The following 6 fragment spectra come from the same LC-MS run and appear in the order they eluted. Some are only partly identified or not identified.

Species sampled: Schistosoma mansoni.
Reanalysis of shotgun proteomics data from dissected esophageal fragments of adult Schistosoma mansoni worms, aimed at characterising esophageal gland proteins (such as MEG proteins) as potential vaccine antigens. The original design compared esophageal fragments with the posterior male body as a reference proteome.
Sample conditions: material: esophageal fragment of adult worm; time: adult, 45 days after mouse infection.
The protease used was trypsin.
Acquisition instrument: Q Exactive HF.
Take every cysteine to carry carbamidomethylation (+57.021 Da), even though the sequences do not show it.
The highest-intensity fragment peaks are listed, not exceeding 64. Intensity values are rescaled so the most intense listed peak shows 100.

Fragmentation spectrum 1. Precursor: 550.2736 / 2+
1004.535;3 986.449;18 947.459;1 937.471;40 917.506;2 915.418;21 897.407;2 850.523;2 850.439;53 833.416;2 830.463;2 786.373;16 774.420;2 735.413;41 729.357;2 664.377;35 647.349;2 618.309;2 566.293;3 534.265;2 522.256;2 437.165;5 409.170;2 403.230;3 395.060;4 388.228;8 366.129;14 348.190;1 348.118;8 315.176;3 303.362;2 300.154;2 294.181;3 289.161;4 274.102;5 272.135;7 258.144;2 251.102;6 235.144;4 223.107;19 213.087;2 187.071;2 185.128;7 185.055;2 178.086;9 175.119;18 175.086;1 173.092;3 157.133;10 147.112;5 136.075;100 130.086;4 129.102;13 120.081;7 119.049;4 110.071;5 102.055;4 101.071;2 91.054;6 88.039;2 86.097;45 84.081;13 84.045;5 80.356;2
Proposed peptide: IAEGYYVER
Certainty: almost certain, 99%
Modifications: none
Calculated monoisotopic mass: 1098.5346 Da
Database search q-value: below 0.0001
Fragment matches:
| m/z | ion |
|---|---|
| 175.119 | y1 |
| 403.230 | y3 |
| 566.293 | y4 |
| 729.357 | y5 |
| 786.373 | y6 |
| 915.418 | y7 |
| 986.449 | y8 |
| 185.128 | b2 |
| 897.407 | y7-18 |
| 157.133 | a2 |
| 84.045 | imm. E-18 |
| 86.097 | imm. L/I |
| 102.055 | imm. E |
| 136.075 | imm. Y |
Likely also present: YSDAIYVNR, 2+, precursor 550.77. Ions: b2 251.102, y2 289.161, b3 366.129, y3 388.228, b4 437.165, y5 664.377, y6 735.413, y7 850.439, y8 937.471

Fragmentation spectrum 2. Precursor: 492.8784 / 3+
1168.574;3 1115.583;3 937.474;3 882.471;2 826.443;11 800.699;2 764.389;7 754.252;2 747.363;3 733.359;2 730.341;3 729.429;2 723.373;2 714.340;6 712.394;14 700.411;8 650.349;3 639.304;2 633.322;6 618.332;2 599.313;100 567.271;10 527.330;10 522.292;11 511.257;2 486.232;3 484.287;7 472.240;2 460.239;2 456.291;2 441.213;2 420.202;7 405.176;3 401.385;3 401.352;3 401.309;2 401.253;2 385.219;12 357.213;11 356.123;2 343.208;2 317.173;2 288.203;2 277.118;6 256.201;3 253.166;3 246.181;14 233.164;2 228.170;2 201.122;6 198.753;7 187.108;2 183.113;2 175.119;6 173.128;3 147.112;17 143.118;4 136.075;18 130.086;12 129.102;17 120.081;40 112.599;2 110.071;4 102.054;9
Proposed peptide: TM(ox)QEAGEFFMNR
Certainty: highly likely, 90%
Modifications: oxidation on M2
Calculated monoisotopic mass: 1475.6173 Da
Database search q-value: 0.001
Fragment matches:
| m/z | ion |
|---|---|
| 175.119 | y1 |
| 420.202 | y3 |
| 567.271 | y4 |
| 714.340 | y5 |
| 102.054 | imm. E |
| 120.081 | imm. F |
Likely also present: IRDVDLNQFEVK, 3+, precursor 492.60. Ions: y1 147.112, y2 246.181, b3 385.219, b4 484.287, y4 522.292, b5 599.313, y5 650.349, b6 712.394, y6 764.389, b7 826.443

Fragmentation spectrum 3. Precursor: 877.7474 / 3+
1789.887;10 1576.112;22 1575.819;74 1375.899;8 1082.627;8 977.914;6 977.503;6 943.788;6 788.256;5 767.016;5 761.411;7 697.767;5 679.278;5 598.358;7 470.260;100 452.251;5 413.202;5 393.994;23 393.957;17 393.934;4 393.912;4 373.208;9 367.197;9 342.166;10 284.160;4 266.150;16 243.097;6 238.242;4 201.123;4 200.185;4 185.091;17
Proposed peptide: (ac)-AEPSVEEGDLESDVKNEYKPPEK
Certainty: about even, 60%
Fragment matches:
| m/z | ion |
|---|---|
| 373.208 | y3 |
| 470.260 | y4 |
| 598.358 | y5 |
| 761.411 | y6 |
| 243.097 | b2 |
| 452.251 | y4-18 |
| 266.150 | int PSV-18 |
| 284.160 | int PSV |
| 413.202 | int EPSV |

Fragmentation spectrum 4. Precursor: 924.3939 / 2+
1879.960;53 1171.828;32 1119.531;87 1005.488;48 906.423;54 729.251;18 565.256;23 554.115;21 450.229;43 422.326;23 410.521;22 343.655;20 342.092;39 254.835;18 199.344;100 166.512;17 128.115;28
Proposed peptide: (pyro)-QDDCNLNVNNLDSSTR
Certainty: highly likely, 90%
Modifications: cyclisation to pyroglutamate on the N-terminus
Calculated monoisotopic mass: 1846.7752 Da
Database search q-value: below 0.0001
Fragment matches:
| m/z | ion |
|---|---|
| 450.229 | y4 |
| 565.256 | y5 |
| 906.423 | y8 |
| 1005.488 | y9 |
| 1119.531 | y10 |
| 342.092 | b3 |
| 729.251 | b6 |

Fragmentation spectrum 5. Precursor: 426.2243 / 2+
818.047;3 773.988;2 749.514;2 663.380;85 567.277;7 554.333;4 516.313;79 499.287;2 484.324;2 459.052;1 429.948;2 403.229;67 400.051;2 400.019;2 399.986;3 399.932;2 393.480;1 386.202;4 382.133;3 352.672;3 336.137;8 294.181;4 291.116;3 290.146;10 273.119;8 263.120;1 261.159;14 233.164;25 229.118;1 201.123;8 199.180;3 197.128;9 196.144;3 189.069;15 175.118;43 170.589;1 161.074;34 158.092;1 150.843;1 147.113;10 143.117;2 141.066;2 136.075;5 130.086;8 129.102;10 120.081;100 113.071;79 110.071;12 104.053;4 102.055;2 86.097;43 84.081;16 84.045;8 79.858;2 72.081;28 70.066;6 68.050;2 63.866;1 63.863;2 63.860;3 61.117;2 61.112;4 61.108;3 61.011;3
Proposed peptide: GMFLIDR
Certainty: almost certain, 99%
Modifications: none
Calculated monoisotopic mass: 850.4371 Da
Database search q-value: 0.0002
Fragment matches:
| m/z | ion |
|---|---|
| 175.118 | y1 |
| 290.146 | y2 |
| 403.229 | y3 |
| 516.313 | y4 |
| 663.380 | y5 |
| 189.069 | b2 |
| 336.137 | b3 |
| 158.092 | y1-17 |
| 273.119 | y2-17 |
| 386.202 | y3-17 |
| 499.287 | y4-17 |
| 161.074 | a2 |
| 201.123 | int ID-28 |
| 229.118 | int ID |
| 233.164 | int FL-28 |
| 261.159 | int FL |
| 86.097 | imm. L/I |
| 104.053 | imm. M |
| 120.081 | imm. F |

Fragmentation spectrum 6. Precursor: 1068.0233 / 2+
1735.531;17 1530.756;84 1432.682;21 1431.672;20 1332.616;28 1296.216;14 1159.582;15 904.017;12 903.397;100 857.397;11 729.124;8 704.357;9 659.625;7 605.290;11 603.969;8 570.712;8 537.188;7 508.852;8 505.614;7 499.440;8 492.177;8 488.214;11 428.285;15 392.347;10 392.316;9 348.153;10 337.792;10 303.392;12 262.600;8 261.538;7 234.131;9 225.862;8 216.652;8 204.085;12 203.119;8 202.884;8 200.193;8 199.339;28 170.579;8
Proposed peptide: SAFEAVVVTNTLPQEENMR
Certainty: about even, 60%
Fragment matches:
| m/z | ion |
|---|---|
| 903.397 | y7 |
| 1332.616 | y11 |
| 1431.672 | y12 |
| 1530.756 | y13 |
| 605.290 | b6 |
| 704.357 | b7 |
| 488.214 | b5-18 |
| 348.153 | int AFE |
| 1432.682 | y12+i |